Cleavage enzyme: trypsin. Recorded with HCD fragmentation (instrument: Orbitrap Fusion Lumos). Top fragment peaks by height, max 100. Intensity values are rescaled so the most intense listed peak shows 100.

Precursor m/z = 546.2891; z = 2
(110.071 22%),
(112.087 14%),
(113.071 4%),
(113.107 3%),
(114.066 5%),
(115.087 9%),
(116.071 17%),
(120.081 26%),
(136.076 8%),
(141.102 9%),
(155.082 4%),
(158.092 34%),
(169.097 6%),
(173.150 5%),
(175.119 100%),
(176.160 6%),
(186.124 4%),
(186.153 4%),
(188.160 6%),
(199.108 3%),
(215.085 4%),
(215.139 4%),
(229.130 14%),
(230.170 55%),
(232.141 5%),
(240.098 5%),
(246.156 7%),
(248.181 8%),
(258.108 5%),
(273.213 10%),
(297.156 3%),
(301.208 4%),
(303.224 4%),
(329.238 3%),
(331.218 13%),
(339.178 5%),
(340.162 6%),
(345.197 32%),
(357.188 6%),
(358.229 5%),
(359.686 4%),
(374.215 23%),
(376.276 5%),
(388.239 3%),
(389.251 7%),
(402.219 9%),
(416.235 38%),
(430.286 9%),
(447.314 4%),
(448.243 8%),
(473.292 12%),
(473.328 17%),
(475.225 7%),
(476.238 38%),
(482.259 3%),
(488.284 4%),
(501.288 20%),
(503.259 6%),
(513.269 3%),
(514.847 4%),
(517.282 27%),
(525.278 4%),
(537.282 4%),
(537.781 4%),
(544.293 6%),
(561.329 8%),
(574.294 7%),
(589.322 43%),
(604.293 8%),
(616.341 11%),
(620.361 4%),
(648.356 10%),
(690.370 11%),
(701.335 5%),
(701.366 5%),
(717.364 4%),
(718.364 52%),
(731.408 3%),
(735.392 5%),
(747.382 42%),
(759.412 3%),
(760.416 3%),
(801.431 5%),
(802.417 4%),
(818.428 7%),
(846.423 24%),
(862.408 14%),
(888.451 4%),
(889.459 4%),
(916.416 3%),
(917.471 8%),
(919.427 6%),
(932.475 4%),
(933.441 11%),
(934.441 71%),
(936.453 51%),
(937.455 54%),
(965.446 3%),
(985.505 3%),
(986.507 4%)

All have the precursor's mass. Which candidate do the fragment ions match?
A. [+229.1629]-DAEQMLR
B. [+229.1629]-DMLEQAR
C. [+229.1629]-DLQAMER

B, namely [+229.1629]-DMLEQAR.

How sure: 99%
Matched peaks:
* 112.087 = immonium R-NH3
* 158.092 = y1-NH3+
* 175.119 = y1+
* 229.130 = y2-NH3+
* 230.170 = whole tag
* 246.156 = y2+
* 345.197 = b1+
* 357.188 = y3-NH3+
* 374.215 = y3+
* 448.243 = a2+
* 476.238 = b2+
* 503.259 = y4+
* 537.282 = precursor-H2O++
* 537.781 = precursor-NH3++
* 561.329 = a3+
* 589.322 = b3+
* 616.341 = y5+
* 690.370 = a4+
* 718.364 = b4+
* 747.382 = y6+
* 818.428 = a5+
* 846.423 = b5+